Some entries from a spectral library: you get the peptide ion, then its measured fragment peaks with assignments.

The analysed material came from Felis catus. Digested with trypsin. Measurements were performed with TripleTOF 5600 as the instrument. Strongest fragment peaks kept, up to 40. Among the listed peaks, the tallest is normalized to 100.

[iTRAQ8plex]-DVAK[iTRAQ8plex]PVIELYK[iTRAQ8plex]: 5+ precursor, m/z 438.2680
110.072	11	?
136.075	44	imm(Y)
139.088	8	?
141.094	7	?
143.108	13	?
145.099	13	?
145.110	12	?
149.113	6	?
153.107	21	?
159.104	7	?
161.111	6	?
169.134	37	?
188.151	6	?
197.128	34	?
201.183	29	?
203.184	19	?
205.189	14	?
205.202	6	?
215.138	9	?
219.195	19	?
221.195	6	?
223.199	10	?
243.129	6	?
305.206	14	?
310.213	11	?
388.275	8	?
420.235	100	b1+
440.271	15	?
451.314	38	y1+
461.306	7	?
487.311	6	?
491.315	10	a2+
511.830	7	b4++
519.299	38	b2+
519.329	7	?
590.335	6	b3+
607.365	9	?
614.376	15	y2+
901.515	8	?
1022.622	10	b4+
Estimated probability: 90%

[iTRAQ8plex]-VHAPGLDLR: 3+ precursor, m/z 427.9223
110.071	88	imm(H)
139.087	5	?
141.096	7	?
143.101	8	?
143.110	4	?
145.100	6	?
145.110	5	?
147.111	5	?
149.117	4	?
155.083	13	internal-PG
158.091	8	y1-NH3+
163.110	3	?
169.096	5	internal-AP
175.119	21	y1+
181.110	5	?
188.152	4	?
201.124	5	?
201.182	11	?
219.193	4	?
240.175	4	?
271.174	17	b2++
286.140	4	internal-GLD
288.202	61	y2+
304.225	13	?
305.209	41	intact tag
376.241	7	?
376.260	4	?
376.287	13	a1+
383.190	20	internal-PGLD
403.272	4	?
404.280	100	b1+
405.276	7	?
447.273	5	?
447.290	4	?
513.338	4	a2+
541.329	7	?
573.317	6	?
573.342	17	y5+
670.387	30	y6+
741.432	5	y7+
Estimated probability: 99%

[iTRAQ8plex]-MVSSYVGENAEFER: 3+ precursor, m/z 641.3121
136.075	78	imm(Y)
147.109	8	?
158.093	8	y1-NH3+
175.119	36	y1+
186.088	11	internal-NA
187.071	10	internal-GE
201.182	11	?
219.193	8	?
274.190	19	?
277.118	8	internal-EF
301.117	10	?
305.206	18	?
408.253	12	a1+
436.249	100	b1+
451.231	27	y3+
518.326	9	?
535.316	25	b2+
535.334	14	?
580.279	11	y4+
604.339	18	b3-H2O+
622.347	25	b3+
651.301	12	y5+
651.326	8	?
673.371	13	?
691.352	36	?
691.377	44	b4-H2O+
709.376	23	b4+
709.403	15	?
765.333	8	?
765.355	21	y6+
844.442	11	a5+
854.441	15	b5-H2O+
872.416	9	?
872.456	12	b5+
894.417	8	?
934.390	13	y8-NH3+
951.409	69	y8+
951.447	34	?
1050.469	13	y9+
1050.512	8	?
Estimated probability: 99%

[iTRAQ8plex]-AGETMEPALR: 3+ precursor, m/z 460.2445
136.074	19	?
141.101	20	?
143.108	25	?
145.106	17	?
153.110	21	?
156.104	14	?
157.098	34	?
158.083	30	?
158.096	15	?
159.062	21	?
160.087	21	?
161.099	15	?
162.095	38	?
163.095	31	?
163.107	17	?
169.096	18	?
175.119	54	y1+
185.091	21	?
201.184	25	?
216.123	100	?
219.193	15	?
246.131	13	?
271.176	14	y2-NH3+
282.180	13	internal-PAL
288.204	17	y2+
359.237	15	y3+
376.255	40	b1+
420.241	21	?
433.271	38	b2+
456.283	40	?
456.296	75	y4+
562.292	23	?
562.325	49	?
567.329	19	y5-H2O+
585.337	17	y5+
619.329	13	?
645.365	25	?
663.333	14	?
663.357	29	b4+
716.393	15	?
Estimated probability: 99%